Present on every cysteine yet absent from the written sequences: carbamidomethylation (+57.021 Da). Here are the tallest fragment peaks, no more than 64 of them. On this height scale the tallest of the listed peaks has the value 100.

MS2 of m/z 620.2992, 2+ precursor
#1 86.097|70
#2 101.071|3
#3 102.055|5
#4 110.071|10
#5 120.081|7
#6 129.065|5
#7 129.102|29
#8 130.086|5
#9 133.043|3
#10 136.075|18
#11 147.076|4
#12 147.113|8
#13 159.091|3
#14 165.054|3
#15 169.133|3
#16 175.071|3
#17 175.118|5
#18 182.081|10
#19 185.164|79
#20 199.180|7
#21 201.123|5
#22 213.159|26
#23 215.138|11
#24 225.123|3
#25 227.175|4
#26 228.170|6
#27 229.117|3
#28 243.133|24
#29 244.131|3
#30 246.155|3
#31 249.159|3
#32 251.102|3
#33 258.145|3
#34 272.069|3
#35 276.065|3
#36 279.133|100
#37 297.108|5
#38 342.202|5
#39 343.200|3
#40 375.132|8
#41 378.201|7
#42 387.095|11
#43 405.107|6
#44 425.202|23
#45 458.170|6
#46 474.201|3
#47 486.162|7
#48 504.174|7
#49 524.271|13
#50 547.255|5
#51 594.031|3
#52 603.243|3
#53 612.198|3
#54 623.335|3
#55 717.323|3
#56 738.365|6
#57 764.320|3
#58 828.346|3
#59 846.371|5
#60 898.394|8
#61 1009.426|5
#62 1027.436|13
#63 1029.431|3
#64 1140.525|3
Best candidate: VIECDVVKDY - 99%
Mods: only the fixed ones
Precursor mass error: -1.2 ppm
Bonds covered: 9 of 9
Protein: RNA-binding protein 14 (RBM14, Q96PK6)
Protein's organism: Homo sapiens
Observed mass: 1238.584 Da
Residues whose order the peaks leave open: none
Peak identities: 182.081 -> y1 | 297.108 -> y2 | 425.202 -> y3 | 524.271 -> y4 | 623.335 -> y5 | 738.365 -> y6 | 898.394 -> y7 | 1027.436 -> y8 | 1140.525 -> y9 | 213.159 -> b2 | 342.202 -> b3 | 1009.426 -> y8-H2O | 185.164 -> a2 | 215.138 -> int IE-CO | 225.123 -> int IE-H2O | 228.170 -> int VK | 243.133 -> int IE | 276.065 -> int CD | 343.200 -> int VKD | 375.132 -> int CDV | 387.095 -> int ECD-H2O | 405.107 -> int ECD | 474.201 -> int CDVV | 504.174 -> int ECDV | 86.097 -> immonium L/I | 102.055 -> immonium E | 133.043 -> immonium C(cam) | 136.075 -> immonium Y

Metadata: Sample source (organism): Homo sapiens. Conditions of this sample: strain: K562; treatment: none (nuclear proteome); extract: nuclear extract, FASP digest; method: label-free, SAX fractionation; fraction: SAX pH 6. Acquired with HCD fragmentation.